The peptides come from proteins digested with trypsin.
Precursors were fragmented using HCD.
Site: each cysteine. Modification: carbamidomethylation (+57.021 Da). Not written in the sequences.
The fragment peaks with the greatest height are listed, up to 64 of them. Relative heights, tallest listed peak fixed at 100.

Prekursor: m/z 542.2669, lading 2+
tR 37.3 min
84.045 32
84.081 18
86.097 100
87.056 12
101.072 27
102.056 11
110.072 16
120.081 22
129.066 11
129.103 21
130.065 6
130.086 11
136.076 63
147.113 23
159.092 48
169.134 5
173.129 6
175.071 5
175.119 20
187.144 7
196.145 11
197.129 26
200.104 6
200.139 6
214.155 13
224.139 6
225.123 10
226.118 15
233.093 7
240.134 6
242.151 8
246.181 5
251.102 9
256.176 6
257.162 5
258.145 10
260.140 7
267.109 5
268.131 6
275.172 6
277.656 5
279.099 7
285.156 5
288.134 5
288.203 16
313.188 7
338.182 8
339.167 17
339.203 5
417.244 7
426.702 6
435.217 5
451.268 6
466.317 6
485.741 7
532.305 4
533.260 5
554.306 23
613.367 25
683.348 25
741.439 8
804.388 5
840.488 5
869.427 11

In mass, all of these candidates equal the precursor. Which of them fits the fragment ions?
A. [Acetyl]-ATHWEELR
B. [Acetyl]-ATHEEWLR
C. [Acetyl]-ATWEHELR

Pick C, [Acetyl]-ATWEHELR. b and y ions matched: 6 for A, 5 for B and 9 for C.

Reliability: 0.99
Interpreted peaks: y1 (175.119), y2 (288.203), y3 (417.244), y4 (554.306), y4^2 (277.656), y5 (683.348), y6 (869.427), y6^2 (435.217), y7^2 (485.741), y6-NH3^2 (426.702), p-H2O^2 (533.260), immonium E-H2O (84.045), immonium L/I (86.097), immonium E (102.056), immonium H (110.072), immonium W (159.092)